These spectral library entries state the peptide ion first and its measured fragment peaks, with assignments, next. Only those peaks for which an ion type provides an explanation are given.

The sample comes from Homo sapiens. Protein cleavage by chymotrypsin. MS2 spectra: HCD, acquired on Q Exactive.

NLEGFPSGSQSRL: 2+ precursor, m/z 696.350
120.08(10) "Imm-F"; 200.14(40) "a2"; 211.11(5) "b2-NH3"; 228.13(27) "b2"; 357.18(12) "b3";
397.17(4) "b4-NH3"; 414.20(8) "b4"; 416.22(12) "y8^2"; 533.27(5) "a5"; 561.27(3) "b5";
647.35(4) "y6"; 734.38(7) "y7"; 813.42(3) "y8-H2O"; 814.41(4) "y8-NH3"; 831.43(100) "y8";
978.50(8) "y9"; 1035.52(32) "y10"; 1164.56(22) "y11"
Probability correct: 99%

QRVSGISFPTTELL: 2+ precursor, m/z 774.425
120.08(24) "Imm-F"; 132.10(10) "y1"; 171.11(7) "int. GI"; 199.11(13) "int. PT"; 213.09(7) "int. TE-H2O";
215.14(10) "int. EL-CO"; 231.10(15) "int. TE"; 243.13(7) "int. EL"; 245.19(21) "y2"; 344.18(10) "int. TEL";
528.29(9) "b5"; 542.29(13) "int. PTTEL"; 578.81(16) "b11-H2O^2"; 613.38(7) "a6"; 641.37(23) "b6";
643.34(14) "b12-H2O^2"; 673.38(19) "y6"; 728.40(18) "b7"; 847.48(32) "a8"; 857.46(10) "b8-H2O";
875.47(100) "b8"; 1073.58(15) "b10"; 1174.63(7) "b11"; 1275.68(9) "a12"; 1303.66(38) "b12"
Probability correct: 99%

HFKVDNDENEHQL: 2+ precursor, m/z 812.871
242.15(16) "y2-H2O"; 243.13(12) "y2-NH3"; 257.14(58) "a2"; 260.16(10) "y2"; 266.12(9) "int. HQ";
276.17(8) "int. FK"; 285.13(100) "b2"; 397.22(23) "y3"; 413.23(10) "b3"; 494.29(12) "b4-H2O";
512.30(7) "b4"; 627.32(11) "b5"; 683.29(26) "b11^2"; 738.81(9) "b12-NH3^2"; 744.34(9) "y12^2";
744.84(9) "y12^2 M+1"; 747.32(29) "b12^2"; 769.35(7) "y6"; 803.86(10) "prec-H2O^2"; 804.36(23) "prec-NH3^2";
856.39(7) "b7"; 998.42(11) "y8"; 1099.48(6) "b9"; 1113.44(17) "y9"; 1195.49(6) "y10-NH3";
1210.51(9) "b10-H2O"; 1212.51(23) "y10"; 1228.52(25) "b10"; 1323.58(8) "y11-NH3"; 1340.61(38) "y11";
1365.58(12) "b11"; 1487.68(7) "y12"
Probability correct: 99%

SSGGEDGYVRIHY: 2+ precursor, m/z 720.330
136.08(18) "Imm-Y"; 147.08(29) "a2"; 157.06(14) "b2-H2O"; 175.07(26) "b2"; 214.08(29) "b3-H2O";
244.09(18) "int. GGE"; 289.11(17) "b4"; 319.14(61) "y2"; 359.12(18) "int. GGED"; 400.15(11) "b5-H2O";
418.16(12) "b5"; 432.22(11) "y3"; 454.24(15) "y7^2"; 533.18(14) "b6"; 588.33(47) "y4";
604.79(16) "y10^2"; 629.79(41) "b12^2"; 633.30(53) "y11^2"; 676.81(26) "y12^2"; 687.39(44) "y5";
711.32(21) "prec-H2O^2"; 850.46(24) "y6"; 907.48(100) "y7"; 1008.44(36) "b10"; 1022.50(89) "y8";
1093.53(29) "a11"; 1121.52(43) "b11"; 1151.55(20) "y9"; 1208.57(22) "y10"; 1265.59(40) "y11"
Probability correct: 99%

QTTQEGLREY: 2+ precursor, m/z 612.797
136.08(13) "Imm-Y"; 182.08(16) "y1"; 212.10(39) "b2-H2O"; 213.08(13) "b2-NH3"; 230.11(31) "b2";
313.15(11) "b3-H2O"; 467.22(20) "y3"; 522.26(11) "b9^2"; 580.31(10) "y4"; 603.79(100) "prec-H2O^2";
637.33(76) "y5"; 766.37(55) "y6"; 877.41(15) "y7-NH3"; 894.43(27) "y7"; 995.48(55) "y8";
1096.53(14) "y9"
Probability correct: 99%